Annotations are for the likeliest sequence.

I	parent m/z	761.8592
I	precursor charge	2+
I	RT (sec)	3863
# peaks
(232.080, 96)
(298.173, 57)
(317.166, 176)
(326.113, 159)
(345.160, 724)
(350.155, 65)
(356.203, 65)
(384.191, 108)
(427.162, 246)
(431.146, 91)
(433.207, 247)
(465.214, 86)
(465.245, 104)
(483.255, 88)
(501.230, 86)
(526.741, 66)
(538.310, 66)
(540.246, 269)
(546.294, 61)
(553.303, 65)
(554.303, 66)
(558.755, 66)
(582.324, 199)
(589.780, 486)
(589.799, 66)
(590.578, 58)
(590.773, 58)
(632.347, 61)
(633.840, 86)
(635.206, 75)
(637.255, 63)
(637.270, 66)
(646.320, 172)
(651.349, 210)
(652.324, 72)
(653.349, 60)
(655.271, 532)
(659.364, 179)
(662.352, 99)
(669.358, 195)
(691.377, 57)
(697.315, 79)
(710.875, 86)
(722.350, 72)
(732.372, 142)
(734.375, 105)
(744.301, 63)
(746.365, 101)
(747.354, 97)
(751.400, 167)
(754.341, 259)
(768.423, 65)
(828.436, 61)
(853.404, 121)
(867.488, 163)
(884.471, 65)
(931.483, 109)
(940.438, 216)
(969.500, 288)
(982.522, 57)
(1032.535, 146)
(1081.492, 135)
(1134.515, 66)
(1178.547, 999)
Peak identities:
y4 433.21
y5 546.29
y6 732.37
y9 1081.49
y10 1178.55
y10(2+) 589.78
y11(2+) 646.32
b3 345.16
a3 317.17
Suggested sequence: C[Propionamide]GLPGEYWLGNDK
Confidence in the match: 99%
Other candidates: none
Mods: propionamide on C1; Calculated monoisotopic mass: 1521.6922 Da; Precursor mass error: +7.6 ppm; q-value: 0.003; Protein: Fibrinogen beta chain (FGB, P02675); Position in protein: 316-328; Termini: one end was not made by the enzyme

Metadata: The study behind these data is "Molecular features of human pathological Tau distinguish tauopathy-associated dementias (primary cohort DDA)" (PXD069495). Organism of origin: Homo sapiens. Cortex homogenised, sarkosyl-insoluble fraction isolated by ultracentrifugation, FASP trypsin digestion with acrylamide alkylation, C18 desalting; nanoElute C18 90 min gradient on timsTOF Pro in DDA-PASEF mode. Sample details: material: cerebral cortex; clinical group: Alzheimer disease; extract: sarkosyl-insoluble fraction. Peptides were generated by digestion with trypsin. The mass spectrometer used for acquisition was timsTOF Pro.